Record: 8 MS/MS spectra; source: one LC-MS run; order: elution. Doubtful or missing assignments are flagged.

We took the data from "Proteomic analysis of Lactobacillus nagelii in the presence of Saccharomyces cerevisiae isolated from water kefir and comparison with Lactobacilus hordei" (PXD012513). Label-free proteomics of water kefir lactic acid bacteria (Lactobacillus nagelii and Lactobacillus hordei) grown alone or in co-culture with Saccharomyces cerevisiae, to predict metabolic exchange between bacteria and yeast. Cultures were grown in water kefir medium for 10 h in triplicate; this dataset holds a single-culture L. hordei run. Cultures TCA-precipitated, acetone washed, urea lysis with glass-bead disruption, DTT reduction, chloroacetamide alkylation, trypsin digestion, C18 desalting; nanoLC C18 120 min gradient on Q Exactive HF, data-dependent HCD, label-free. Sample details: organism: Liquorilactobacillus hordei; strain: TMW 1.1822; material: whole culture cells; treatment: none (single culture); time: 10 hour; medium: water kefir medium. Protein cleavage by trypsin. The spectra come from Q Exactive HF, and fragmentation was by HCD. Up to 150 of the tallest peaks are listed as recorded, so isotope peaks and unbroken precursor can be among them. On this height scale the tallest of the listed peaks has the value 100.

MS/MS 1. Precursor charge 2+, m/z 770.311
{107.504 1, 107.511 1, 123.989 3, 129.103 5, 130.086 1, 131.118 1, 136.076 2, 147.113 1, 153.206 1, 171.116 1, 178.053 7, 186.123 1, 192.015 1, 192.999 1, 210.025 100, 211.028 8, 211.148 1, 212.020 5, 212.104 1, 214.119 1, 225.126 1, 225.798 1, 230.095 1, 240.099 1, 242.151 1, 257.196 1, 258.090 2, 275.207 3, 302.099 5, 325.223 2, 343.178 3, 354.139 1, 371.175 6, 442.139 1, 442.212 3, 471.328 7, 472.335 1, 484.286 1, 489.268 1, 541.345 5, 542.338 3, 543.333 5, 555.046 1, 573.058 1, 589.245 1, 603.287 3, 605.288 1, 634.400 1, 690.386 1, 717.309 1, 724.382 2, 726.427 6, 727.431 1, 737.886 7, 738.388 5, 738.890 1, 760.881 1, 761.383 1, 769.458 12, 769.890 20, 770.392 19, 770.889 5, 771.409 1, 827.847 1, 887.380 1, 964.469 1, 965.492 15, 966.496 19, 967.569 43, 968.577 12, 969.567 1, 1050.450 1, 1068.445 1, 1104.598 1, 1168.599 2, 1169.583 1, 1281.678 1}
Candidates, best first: no confident match

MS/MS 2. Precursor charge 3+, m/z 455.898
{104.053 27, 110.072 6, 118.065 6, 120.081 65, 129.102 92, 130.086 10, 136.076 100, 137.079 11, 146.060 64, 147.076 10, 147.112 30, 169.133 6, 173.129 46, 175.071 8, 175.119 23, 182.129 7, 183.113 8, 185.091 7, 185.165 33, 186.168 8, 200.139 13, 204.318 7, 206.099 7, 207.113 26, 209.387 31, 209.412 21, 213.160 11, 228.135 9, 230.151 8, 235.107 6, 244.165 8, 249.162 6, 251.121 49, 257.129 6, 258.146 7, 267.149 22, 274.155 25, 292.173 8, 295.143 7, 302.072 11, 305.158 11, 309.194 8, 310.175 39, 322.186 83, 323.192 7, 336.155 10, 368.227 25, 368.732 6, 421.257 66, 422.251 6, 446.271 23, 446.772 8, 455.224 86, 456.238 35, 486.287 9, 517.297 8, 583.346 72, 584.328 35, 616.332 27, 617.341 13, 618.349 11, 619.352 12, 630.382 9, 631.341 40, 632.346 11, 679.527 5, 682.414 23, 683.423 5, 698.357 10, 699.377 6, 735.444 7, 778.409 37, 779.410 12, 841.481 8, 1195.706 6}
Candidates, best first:
1) TKYSTSNYVFR (90%)
Share of listed intensity explained: 26%
Marked peaks:
immonium F	120.081
immonium Y	136.076
immonium Y isotope	137.079
y_1	175.119
b_2	230.151
y_2-NH3	305.158
y_2	322.186
y_2 isotope	323.192
y_3	421.257
y_4	584.328
y_5	698.357

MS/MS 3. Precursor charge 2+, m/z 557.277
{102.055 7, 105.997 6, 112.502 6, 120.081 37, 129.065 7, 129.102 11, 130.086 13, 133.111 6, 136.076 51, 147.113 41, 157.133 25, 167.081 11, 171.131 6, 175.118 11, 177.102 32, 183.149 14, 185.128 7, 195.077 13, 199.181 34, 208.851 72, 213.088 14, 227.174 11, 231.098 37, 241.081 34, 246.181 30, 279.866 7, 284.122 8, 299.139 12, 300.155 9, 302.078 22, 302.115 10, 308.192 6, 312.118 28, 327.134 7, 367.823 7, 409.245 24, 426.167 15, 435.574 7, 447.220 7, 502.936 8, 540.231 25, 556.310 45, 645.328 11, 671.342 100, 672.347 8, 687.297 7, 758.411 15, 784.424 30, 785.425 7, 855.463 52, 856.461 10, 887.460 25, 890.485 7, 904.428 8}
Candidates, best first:
1) EEALDFYVK (98%)
Share of listed intensity explained: 57%
Marked peaks:
a_1	102.055
immonium F	120.081
y_1-H2O	129.102
y_1-NH3	130.086
immonium Y	136.076
y_1	147.113
int(AL-CO)	157.133
int(AL)	185.128
a_2	231.098
b_2-H2O	241.081
y_2	246.181
int(ALD)	300.155
b_3-H2O	312.118
y_3	409.245
int(DFY)	426.167
b_5-H2O	540.231
y_5	671.342
y_5 isotope	672.347
b_6-H2O	687.297
y_6	784.424
y_6 isotope	785.425
y_7	855.463
y_7 isotope	856.461

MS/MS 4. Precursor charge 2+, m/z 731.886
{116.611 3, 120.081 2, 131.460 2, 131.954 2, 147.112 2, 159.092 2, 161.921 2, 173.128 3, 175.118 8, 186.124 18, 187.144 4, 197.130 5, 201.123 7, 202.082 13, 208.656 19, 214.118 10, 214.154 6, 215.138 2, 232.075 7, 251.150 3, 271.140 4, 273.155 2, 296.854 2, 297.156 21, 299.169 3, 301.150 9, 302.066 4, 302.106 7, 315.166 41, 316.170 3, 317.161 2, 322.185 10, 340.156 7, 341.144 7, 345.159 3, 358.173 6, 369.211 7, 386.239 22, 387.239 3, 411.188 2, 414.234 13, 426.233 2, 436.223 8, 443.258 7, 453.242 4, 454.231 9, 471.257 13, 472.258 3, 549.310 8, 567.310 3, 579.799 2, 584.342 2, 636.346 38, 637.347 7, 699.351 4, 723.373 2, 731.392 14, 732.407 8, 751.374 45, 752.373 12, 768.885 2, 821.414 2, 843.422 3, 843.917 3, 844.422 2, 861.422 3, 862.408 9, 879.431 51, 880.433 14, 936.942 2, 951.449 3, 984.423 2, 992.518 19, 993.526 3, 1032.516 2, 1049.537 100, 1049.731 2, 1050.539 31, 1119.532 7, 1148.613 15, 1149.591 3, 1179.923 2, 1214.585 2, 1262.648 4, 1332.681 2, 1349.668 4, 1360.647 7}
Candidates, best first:
1) LKNDLQEMESKK (25%)
2) something unlisted (75%)
Marked peaks:
y_1	147.112
int(KND)	358.173
b_4-H2O	453.242
b_4-NH3	454.231
b_4	471.257
b_4 isotope	472.258
b_5-NH3	567.310
b_5	584.342
prec-NH3++	723.373
y_6	751.374
y_6 isotope	752.373
y_7-H2O	861.422
y_7-NH3	862.408
y_7	879.431
y_7 isotope	880.433
y_8	992.518
y_8 isotope	993.526
y_11	1349.668

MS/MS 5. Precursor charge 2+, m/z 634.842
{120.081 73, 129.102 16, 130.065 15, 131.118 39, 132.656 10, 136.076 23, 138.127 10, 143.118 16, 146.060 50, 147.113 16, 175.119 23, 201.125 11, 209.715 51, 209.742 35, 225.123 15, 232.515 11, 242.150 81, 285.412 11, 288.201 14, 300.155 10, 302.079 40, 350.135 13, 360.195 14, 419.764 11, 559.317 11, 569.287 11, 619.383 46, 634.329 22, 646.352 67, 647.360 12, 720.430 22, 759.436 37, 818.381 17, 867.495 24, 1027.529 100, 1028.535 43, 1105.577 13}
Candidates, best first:
1) LQC[+57.0215]FTPYVLK (85%)
2) something unlisted (15%)
Share of listed intensity explained: 47%
Marked peaks:
immonium F	120.081
y_1-H2O	129.102
immonium Y	136.076
y_1	147.113
b_2-NH3	225.123
b_2	242.150
int(PYV)	360.195
y_9-H2O++	569.287
y_5	619.383
y_6	720.430
y_7	867.495
y_8	1027.529
y_8 isotope	1028.535

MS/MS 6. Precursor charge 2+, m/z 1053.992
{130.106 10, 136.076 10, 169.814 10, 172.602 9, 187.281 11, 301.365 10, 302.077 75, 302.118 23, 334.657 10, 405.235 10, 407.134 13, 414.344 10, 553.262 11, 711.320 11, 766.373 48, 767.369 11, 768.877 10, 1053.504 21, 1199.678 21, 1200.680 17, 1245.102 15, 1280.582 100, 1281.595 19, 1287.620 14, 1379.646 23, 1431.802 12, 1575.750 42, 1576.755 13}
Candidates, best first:
1) VNTGC[+57.0215]PVVPDVTWEYNEK (60%)
2) something unlisted (40%)
Marked peaks:
immonium Y	136.076
y_4	553.262
b_7-NH3	711.320
y_10	1280.582
y_10 isotope	1281.595
y_11	1379.646
y_13	1575.750
y_13 isotope	1576.755

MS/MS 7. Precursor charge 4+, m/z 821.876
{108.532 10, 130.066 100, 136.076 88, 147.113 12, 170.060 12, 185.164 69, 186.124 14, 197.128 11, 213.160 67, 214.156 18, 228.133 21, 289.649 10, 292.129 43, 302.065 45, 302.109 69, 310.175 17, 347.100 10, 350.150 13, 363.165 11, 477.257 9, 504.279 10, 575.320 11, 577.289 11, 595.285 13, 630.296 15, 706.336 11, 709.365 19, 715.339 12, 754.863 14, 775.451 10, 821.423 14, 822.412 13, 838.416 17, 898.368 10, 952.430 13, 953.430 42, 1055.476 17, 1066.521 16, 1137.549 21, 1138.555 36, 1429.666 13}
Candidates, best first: unassigned

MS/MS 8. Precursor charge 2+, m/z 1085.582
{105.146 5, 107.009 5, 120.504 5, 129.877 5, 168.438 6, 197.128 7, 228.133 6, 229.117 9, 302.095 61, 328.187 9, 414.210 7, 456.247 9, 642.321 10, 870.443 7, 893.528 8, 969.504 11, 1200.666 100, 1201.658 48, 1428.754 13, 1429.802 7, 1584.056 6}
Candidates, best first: unknown